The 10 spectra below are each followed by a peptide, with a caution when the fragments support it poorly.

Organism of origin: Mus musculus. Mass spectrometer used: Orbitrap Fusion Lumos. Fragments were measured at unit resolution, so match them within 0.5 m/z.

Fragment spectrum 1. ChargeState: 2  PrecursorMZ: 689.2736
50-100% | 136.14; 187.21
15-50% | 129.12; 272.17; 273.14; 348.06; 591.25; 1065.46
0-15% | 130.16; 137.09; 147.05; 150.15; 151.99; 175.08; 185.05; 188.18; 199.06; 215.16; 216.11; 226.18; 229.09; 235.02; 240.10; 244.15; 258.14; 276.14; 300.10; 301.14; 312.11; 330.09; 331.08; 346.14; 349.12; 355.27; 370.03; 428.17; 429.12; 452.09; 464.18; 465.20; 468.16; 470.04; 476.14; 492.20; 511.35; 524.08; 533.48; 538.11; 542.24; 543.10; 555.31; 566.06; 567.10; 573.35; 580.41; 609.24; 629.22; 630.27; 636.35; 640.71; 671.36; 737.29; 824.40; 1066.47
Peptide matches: {"TLGS(ph)DSTGDTSEK": "fairly high", "TLGSDS(ph)TGDTSEK": "very low"}
Mods: phosphorylation on S4
Fragment assignments (best match): 187.21 (a2), 272.17 (b3), 1065.46 (y11-H3PO4), 129.12 (y1-H2O), 464.18 (y4), 1066.47 (y11-H3PO4 13C), 147.05 (y1), 543.10 (b6-H3PO4), 470.04 (y9^2+), 258.14 (y2-H2O), 215.16 (b2), 636.35 (y6), 824.40 (y8), 276.14 (y2), 346.14 (y3-NH3), 244.15 (a3), 737.29 (y7)

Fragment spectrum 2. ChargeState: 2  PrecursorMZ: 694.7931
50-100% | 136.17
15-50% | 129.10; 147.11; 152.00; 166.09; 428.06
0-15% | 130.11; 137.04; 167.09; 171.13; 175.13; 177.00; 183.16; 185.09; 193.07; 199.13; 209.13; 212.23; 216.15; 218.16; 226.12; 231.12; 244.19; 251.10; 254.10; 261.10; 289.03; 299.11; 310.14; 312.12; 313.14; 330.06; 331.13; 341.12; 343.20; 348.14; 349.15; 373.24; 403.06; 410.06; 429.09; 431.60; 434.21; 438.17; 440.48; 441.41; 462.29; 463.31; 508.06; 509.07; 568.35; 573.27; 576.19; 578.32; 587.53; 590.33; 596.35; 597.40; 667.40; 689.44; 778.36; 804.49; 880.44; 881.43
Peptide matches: {"SSS(ph)ENDVQMLAK": "fairly high", "SS(ph)SENDVQMLAK": "very low", "S(ph)SSENDVQMLAK": "very low"}
Mods: phosphorylation on S3
Fragment assignments (best match): 129.10 (y1-H2O), 147.11 (y1 or a2), 218.16 (y2), 175.13 (b2), 313.14 (y3-H2O), 590.33 (y5), 331.13 (y3), 244.19 (b3-H3PO4), 462.29 (y4), 689.44 (y6), 573.27 (y5-NH3), 804.49 (y7), 373.24 (b4-H3PO4)

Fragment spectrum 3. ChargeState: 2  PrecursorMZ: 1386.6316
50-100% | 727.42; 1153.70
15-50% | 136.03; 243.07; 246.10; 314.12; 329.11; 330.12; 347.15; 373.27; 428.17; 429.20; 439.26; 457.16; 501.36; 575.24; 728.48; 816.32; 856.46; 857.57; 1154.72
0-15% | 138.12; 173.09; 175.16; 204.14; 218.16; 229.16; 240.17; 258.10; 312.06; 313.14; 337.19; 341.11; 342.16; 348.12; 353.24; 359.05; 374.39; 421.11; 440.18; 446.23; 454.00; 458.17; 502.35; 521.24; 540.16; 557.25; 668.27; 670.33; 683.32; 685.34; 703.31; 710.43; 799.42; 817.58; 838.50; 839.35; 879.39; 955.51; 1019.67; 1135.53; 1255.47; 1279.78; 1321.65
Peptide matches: {"NMTVEQLLTGS(ph)PTS(ph)PTVEPEKPTR": "low", "NMTVEQLLTGSPT(ph)S(ph)PTVEPEKPTR": "very low", "NMTVEQLLT(ph)GSPTS(ph)PTVEPEKPTR": "very low", "NMTVEQLLT(ph)GS(ph)PTSPTVEPEKPTR": "very low"}
Fragment assignments (best match): 727.42 (y6), 1153.70 (y10), 373.27 (y3), 501.36 (y4), 329.11 (b3-H2O), 856.46 (y7), 728.48 (y6 13C), 428.17 (b4-H2O), 246.10 (b2), 857.57 (y7 13C), 347.15 (b3), 1154.72 (y10 13C), 816.32 (b7), 575.24 (b5), 685.34 (b6-H2O), 838.50 (y7-H2O), 229.16 (b2-NH3), 955.51 (y8), 703.31 (b6), 799.42 (b7-NH3), 557.25 (b5-H2O), 502.35 (y4 13C), 710.43 (y6-NH3), 218.16 (a2), 374.39 (y3 13C), 446.23 (b4), 175.16 (y1)

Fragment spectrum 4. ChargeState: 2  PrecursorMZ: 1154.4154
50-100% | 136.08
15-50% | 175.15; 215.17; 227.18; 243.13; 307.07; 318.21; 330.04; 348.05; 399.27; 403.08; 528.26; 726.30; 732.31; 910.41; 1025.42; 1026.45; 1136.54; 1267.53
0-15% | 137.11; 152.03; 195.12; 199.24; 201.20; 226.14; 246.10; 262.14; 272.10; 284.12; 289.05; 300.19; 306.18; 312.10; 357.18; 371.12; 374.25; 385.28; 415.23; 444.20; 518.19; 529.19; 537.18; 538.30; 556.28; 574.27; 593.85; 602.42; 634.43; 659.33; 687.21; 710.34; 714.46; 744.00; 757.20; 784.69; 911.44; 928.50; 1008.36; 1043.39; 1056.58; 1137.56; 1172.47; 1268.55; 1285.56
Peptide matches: {"LEGDS(ph)DDLLEDS(ph)DSEEHSR": "low", "LEGDS(ph)DDLLEDSDS(ph)EEHSR": "low"}
Fragment assignments (best match): 726.30 (y6-H2O), 399.27 (y3), 528.26 (y4), 215.17 (a2), 175.15 (y1), 243.13 (b2), 262.14 (y2), 272.10 (a3), 1008.36 (y8-H2O), 1043.39 (y9-H3PO4), 300.19 (b3), 415.23 (b4), 1172.47 (y10-H3PO4), 1285.56 (y11-H3PO4)

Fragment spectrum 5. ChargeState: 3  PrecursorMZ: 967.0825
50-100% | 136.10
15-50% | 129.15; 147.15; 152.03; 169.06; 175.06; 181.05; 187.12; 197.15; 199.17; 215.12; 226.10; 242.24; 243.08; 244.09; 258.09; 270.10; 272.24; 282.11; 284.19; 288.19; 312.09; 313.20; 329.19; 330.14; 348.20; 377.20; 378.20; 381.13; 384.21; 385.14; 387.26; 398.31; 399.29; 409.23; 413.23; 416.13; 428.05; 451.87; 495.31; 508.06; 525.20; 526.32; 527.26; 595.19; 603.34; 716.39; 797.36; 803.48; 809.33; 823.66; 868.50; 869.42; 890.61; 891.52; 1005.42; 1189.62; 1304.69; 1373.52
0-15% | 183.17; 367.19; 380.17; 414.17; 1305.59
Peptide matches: {"LTSNQSQGS(ph)ALDKSDDS(ph)DSSLSEVLR": "very low", "LTSNQSQGSALDKS(ph)DDS(ph)DSSLSEVLR": "very low", "LTSNQS(ph)QGSALDKSDDS(ph)DSSLSEVLR": "very low", "LTS(ph)NQSQGSALDKSDDS(ph)DSSLSEVLR": "very low"}
Fragment assignments (best match): 187.12 (a2), 175.06 (y1), 890.61 (y8), 603.34 (y5), 387.26 (y3), 215.12 (b2), 1189.62 (y11-H3PO4), 288.19 (y2), 803.48 (y7), 1005.42 (y9 or b18^2+), 197.15 (b2-H2O), 284.19 (b3-H2O), 527.26 (b5-NH3), 809.33 (y14^2+), 526.32 (b5-H2O), 416.13 (b4), 716.39 (y6), 891.52 (y8 13C)

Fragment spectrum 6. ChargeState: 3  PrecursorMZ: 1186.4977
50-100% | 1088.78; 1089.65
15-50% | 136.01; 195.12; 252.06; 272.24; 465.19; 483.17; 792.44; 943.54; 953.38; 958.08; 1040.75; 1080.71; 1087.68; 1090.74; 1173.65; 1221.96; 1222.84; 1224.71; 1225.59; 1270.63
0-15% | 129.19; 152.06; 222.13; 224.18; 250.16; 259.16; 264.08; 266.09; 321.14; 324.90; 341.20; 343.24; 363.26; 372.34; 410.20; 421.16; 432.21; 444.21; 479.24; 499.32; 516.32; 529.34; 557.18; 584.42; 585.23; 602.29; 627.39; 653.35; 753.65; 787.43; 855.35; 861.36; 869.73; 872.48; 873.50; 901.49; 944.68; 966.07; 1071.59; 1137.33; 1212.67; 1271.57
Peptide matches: no peptide assigned

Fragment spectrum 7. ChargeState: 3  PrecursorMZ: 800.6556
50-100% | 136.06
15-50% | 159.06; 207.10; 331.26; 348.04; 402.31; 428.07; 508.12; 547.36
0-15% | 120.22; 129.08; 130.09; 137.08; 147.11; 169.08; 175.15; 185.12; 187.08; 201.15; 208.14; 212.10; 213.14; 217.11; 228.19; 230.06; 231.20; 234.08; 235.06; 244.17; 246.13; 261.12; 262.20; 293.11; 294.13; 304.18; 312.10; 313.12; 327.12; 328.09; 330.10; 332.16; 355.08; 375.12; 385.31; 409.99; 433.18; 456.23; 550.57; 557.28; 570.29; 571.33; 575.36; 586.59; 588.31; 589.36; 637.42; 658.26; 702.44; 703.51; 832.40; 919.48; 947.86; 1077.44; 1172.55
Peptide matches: unidentified

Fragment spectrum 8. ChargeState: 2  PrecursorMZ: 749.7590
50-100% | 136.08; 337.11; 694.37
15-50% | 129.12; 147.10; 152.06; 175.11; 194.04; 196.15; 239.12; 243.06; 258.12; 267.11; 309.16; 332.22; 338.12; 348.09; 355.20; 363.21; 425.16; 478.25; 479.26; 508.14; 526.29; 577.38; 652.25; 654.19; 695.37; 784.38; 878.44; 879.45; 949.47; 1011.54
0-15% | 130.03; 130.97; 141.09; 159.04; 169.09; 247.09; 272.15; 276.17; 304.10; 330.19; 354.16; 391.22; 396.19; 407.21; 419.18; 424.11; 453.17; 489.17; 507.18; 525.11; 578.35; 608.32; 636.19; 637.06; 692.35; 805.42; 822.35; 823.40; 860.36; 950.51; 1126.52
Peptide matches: no reliable match

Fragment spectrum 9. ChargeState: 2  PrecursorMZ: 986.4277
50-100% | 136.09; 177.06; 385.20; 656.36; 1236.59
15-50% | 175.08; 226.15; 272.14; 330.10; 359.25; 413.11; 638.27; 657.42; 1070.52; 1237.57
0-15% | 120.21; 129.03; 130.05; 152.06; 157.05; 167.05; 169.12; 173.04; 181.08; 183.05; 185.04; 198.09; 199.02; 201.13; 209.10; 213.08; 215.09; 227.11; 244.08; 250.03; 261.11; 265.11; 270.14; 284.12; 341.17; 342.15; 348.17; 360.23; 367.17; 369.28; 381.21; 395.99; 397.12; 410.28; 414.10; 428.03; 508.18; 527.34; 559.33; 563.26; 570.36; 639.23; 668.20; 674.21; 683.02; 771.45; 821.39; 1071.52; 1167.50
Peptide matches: {"(pyro)-QPGFPQPS(ph)PSDDPSLSPR": "high"}
Mods: cyclisation to pyroglutamate on the N-terminus and phosphorylation on S8
Fragment assignments: 656.36 (y6), 1236.59 (y12-H3PO4), 385.20 (a4), 657.42 (y6 13C), 272.14 (y2), 1070.52 (y10), 413.11 (b4), 638.27 (b6), 175.08 (y1), 359.25 (y3), 209.10 (b2), 771.45 (y7), 1071.52 (y10 13C), 341.17 (y3-H2O), 157.05 (y1-H2O), 570.36 (y11-H3PO4^2+), 120.21 (imm F), 414.10 (b4 13C), 559.33 (y5), 683.02 (y13-H3PO4^2+), 181.08 (a2)

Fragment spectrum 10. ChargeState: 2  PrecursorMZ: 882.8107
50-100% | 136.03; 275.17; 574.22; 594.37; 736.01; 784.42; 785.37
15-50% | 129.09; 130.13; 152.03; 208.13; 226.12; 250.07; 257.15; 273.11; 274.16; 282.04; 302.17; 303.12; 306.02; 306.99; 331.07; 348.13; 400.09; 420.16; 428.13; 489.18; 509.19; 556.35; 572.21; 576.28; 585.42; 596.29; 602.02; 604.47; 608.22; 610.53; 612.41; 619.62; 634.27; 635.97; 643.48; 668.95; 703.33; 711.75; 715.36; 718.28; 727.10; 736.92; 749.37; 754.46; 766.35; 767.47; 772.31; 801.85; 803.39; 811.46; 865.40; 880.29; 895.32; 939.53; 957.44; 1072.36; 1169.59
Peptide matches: {"S(ph)YS(ph)PDGKES(ph)PSDKK": "medium", "SY(ph)S(ph)PDGKES(ph)PSDKK": "very low"}
Fragment assignments (best match): 136.03 (imm Y), 574.22 (y5), 275.17 (y2), 643.48 (y6-H3PO4), 1169.59 (y11-H3PO4), 129.09 (y1-H2O), 400.09 (b3-H3PO4), 957.44 (y9-H3PO4), 556.35 (y5-H2O), 331.07 (b2), 772.31 (y7-H3PO4), 668.95 (y12-H3PO4^2+ or b6-H3PO4), 257.15 (y2-H2O), 634.27 (y11^2+), 895.32 (b7), 1072.36 (y10-H3PO4)